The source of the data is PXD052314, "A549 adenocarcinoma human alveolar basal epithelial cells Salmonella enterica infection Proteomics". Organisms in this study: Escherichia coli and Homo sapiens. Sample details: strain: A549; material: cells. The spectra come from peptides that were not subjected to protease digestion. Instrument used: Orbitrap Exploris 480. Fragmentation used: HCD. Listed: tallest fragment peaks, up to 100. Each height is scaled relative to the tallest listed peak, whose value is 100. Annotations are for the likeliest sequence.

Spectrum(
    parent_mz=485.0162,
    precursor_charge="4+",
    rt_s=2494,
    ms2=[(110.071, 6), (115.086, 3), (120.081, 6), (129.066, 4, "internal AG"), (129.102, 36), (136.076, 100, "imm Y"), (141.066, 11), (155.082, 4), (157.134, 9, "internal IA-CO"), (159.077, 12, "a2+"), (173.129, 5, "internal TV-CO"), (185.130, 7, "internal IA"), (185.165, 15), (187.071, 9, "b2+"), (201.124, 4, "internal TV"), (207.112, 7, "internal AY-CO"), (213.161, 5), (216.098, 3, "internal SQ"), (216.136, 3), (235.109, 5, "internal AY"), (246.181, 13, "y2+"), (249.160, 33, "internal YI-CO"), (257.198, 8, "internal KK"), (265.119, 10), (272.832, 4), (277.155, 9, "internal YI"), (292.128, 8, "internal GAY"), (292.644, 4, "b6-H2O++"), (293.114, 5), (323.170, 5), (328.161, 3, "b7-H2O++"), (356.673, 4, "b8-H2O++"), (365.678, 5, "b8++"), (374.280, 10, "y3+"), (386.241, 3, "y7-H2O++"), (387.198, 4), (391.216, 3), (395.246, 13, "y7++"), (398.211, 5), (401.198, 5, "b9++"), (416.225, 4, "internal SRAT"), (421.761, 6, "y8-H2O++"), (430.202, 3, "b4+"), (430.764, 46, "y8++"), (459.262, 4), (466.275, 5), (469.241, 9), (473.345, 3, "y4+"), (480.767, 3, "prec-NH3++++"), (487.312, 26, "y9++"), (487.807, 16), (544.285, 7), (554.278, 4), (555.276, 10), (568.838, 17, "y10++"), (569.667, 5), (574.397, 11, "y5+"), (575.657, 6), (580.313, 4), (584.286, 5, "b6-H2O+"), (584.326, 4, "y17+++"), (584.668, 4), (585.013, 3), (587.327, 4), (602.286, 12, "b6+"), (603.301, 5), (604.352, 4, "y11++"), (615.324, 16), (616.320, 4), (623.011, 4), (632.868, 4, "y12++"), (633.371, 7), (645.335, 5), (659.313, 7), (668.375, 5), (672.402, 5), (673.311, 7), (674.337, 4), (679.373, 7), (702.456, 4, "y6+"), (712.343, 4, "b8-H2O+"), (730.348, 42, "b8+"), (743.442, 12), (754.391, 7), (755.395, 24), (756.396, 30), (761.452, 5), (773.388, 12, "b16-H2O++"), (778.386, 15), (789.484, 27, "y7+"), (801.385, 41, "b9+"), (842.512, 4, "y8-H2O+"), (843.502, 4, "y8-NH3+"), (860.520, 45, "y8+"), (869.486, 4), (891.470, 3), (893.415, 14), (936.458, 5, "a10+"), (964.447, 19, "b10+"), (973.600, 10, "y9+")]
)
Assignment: ADSRATAGAYIASQTVKKV
Reliability: firm
PTMs: none
Formula: C83H141N25O28
Monoisotopic mass: 1936.0378 Da
Matched intensity: 62%
Cleavages seen: 14 of 18
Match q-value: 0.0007
Species: Homo sapiens
Order not shown by the fragments: A1-D2, S3-R4, A5-T6, K18-V19